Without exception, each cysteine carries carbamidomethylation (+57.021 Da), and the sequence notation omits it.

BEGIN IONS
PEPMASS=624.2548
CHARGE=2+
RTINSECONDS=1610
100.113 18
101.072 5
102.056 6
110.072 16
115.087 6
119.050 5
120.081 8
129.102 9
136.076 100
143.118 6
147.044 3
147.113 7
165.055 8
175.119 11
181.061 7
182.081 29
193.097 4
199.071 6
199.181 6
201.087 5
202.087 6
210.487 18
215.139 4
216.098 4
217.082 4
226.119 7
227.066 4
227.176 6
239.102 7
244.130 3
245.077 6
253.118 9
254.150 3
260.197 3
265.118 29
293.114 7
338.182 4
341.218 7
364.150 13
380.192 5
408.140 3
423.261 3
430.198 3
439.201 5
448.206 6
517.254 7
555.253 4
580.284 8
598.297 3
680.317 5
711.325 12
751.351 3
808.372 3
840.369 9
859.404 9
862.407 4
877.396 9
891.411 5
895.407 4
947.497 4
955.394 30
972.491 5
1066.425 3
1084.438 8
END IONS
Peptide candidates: {"YEDEMNQYR": 0.99}
Molecular formula: C52H74N14O20S
Calculated monoisotopic mass: 1246.4925 Da
Cleavages seen: 7 of 8
Species: Macrostomum lignano
Observed mass: 1246.495 Da
Order taken from the database: N6-Q7
Annotated peaks:
| m/z | ion |
|---|---|
| 136.076 | immonium Y |
| 955.394 | y7 |
| 265.118 | a2 |
| 711.325 | y5 |
| 175.119 | y1 |
| 840.369 | y6 |
| 1084.438 | y8 |
| 580.284 | y4 |
| 293.114 | b2 |
| 102.056 | immonium E |
| 101.072 | immonium Q |
| 338.182 | y2 |
| 408.140 | b3 |
| 1066.425 | y8-H2O |

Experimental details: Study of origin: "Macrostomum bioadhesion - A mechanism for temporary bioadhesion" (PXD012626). Sample species: Macrostomum lignano. The sample: strain: DV1; material: tail tissue; extract: deglycosylated. Protein digestion was performed with trypsin. Acquisition details: instrument Q Exactive, fragmentation HCD.